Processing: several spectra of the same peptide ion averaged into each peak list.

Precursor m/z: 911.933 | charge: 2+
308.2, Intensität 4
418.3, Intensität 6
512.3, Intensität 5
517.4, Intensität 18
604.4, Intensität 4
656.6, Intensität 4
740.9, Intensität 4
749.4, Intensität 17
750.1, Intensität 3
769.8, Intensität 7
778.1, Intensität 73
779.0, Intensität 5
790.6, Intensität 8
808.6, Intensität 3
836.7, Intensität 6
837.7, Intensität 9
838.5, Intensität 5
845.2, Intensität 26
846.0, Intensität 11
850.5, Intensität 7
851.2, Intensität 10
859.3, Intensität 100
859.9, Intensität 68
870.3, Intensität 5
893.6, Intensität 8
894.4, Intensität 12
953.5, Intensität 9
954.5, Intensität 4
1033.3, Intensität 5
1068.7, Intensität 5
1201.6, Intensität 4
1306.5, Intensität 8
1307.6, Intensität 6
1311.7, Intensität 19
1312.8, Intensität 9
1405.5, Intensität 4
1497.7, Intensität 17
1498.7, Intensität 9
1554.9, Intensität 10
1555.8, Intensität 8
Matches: {"(itraq8)-LVSWYDNEWGYS": 0.99}
Modified residues: an iTRAQ 8-plex tag on the N-terminus
Elemental formula: C79[13C]7H115N18[15N]O25
Calculated mass: 1821.8517 Da
Interpreted peaks:
y4+	512.3
y7+	870.3
y8+	1033.3
y10+	1306.5
y11+	1405.5
b1+	418.3
b2+	517.4
b3+	604.4
b4+	790.6
b5+	953.5
b6+	1068.7
b8+	1311.7
b9+	1497.7
b10+	1554.9
y3-H2O+	308.2
y9-H2O+	1201.6
b5+ isotope	954.5
y10+ isotope	1307.6
b8+ isotope	1312.8
b9+ isotope	1498.7
b10+ isotope	1555.8

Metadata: Species of origin: Arabidopsis thaliana. Peptide fragmentation: CID. Fragment masses are of low resolution, good to about 0.5 m/z.